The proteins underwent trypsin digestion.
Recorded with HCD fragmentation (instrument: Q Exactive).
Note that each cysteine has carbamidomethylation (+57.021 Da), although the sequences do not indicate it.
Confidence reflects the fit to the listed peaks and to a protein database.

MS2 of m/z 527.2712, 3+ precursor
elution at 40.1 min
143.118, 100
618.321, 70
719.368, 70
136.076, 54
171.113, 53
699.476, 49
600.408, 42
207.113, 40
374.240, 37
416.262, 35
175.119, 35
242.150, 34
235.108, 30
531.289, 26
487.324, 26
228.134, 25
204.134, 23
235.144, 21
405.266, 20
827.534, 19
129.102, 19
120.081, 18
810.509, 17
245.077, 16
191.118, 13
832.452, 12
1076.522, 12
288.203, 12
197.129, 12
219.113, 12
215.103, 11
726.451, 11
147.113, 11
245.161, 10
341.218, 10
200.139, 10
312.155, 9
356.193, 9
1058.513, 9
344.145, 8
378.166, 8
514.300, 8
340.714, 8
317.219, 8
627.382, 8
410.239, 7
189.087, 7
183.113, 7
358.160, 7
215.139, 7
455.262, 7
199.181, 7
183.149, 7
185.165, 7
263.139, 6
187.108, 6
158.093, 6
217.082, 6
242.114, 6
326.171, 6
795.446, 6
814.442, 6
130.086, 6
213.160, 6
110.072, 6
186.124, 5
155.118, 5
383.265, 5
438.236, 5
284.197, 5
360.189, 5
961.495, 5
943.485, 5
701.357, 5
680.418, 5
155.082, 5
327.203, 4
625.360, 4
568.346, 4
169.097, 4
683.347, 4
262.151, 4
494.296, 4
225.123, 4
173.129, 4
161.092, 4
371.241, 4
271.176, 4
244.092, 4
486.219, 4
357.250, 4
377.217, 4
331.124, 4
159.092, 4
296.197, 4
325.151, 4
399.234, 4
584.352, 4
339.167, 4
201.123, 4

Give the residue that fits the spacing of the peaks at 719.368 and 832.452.
The match is leucine or isoleucine (L/I): gap 113.084, residue mass 113.084.

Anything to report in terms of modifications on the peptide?
No, none to report.

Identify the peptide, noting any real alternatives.
1. GLAYVDELTSDQIR, 99%

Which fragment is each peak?
imm(Y)	136.076
a2	143.118
y1-NH3	158.093
int TS-CO	161.092
b2	171.113
y1	175.119
int VD-CO	187.108
int TS	189.087
int LT-H2O	197.129
int AY-CO	207.113
int VD	215.103
int LT	215.139
int DE-CO	217.082
int AY	235.108
int YV-CO	235.144
b3	242.150
int DQ	244.092
int DE	245.077
int YV	263.139
y2-NH3	271.176
y2	288.203
int SDQ	331.124
int VDE	344.145
int DEL	358.160
y6^2+	360.189
int YVD	378.166
y3-NH3	399.234
y3	416.262
y4	531.289
y5	618.321
y6-H2O	701.357
y6	719.368
y7-H2O	814.442
y7	832.452
y8-H2O	943.485
y8	961.495
y9-H2O	1058.513
y9	1076.522
Probable co-eluting peptide: GGLQVIIGLGK (2+, m/z 527.84): y1 147.113, y2 204.134, b3 228.134, y3 317.219, b4 356.193, y4 374.240, b5 455.262, y5 487.324, b6 568.346, y6 600.408, y7 699.476, y8 827.534